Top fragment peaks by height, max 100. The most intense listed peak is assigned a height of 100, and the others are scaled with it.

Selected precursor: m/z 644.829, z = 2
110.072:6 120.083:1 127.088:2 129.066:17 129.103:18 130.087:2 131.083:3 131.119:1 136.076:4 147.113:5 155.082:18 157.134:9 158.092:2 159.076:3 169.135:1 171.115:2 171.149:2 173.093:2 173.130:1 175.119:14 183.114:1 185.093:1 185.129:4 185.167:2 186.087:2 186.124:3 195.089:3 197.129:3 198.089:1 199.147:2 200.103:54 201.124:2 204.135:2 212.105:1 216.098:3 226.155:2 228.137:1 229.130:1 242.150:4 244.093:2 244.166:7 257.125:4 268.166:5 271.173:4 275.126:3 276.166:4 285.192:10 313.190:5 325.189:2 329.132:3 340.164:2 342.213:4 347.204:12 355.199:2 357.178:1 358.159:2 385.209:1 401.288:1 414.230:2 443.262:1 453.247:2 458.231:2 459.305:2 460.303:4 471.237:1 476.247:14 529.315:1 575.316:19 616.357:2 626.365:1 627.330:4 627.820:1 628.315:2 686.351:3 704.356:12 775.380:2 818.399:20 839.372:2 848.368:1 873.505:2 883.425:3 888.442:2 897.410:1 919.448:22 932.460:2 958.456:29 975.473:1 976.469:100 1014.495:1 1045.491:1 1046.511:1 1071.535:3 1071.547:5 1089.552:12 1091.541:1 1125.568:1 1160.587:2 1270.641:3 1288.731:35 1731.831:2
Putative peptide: GAALGTNEVEATR
Conf.: 0.99
Elemental formula: C52H89N17O21 | Share of listed intensity explained: 68% | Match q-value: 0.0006 | Protein match: transketolase (LOC100837200, I1H1V5) | Position in protein: 342-354 | Protein's organism: Brachypodium distachyon | Termini: one end was not made by the enzyme | Stretches of unproven order: G1-A2
Annotation: y1 at 175.12, y2 at 276.17, y3 at 347.20, y4 at 476.25, y5 at 575.32, y6 at 704.36, y7 at 818.40, y8 at 919.45, y9 at 976.47, y10 at 1089.55, y11 at 1160.59, b2 at 129.07, b3 at 200.10, b4 at 313.19, y1-NH3 at 158.09, y4-H2O at 458.23, y6-H2O at 686.35, y9-H2O at 958.46, y10-H2O at 1071.55, b6-H2O at 453.25, a4 at 285.19, internal GT-CO at 131.08, internal AT-H2O at 155.08, internal AL-CO at 157.13, internal GT at 159.08, internal AT at 173.09, internal AL at 185.13, internal TN-H2O at 198.09, internal TN at 216.10, internal ALG at 242.15, internal NE at 244.09, internal EVE at 358.16

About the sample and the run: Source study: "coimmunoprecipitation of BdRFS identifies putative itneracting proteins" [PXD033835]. The sample analysed here came from Brachypodium distachyon. Co-IP eluates run briefly on 12.5% SDS-PAGE, excised as single band, reduced, alkylated, in-gel trypsin digested; nanoLC on C18 PepMap 25 cm, 30 min gradient; Q Exactive HF-X top-15 DDA with HCD. Enzyme: trypsin. Peaks come from MaxQuant's processed lists, in which most multiply charged fragments are given as 1+.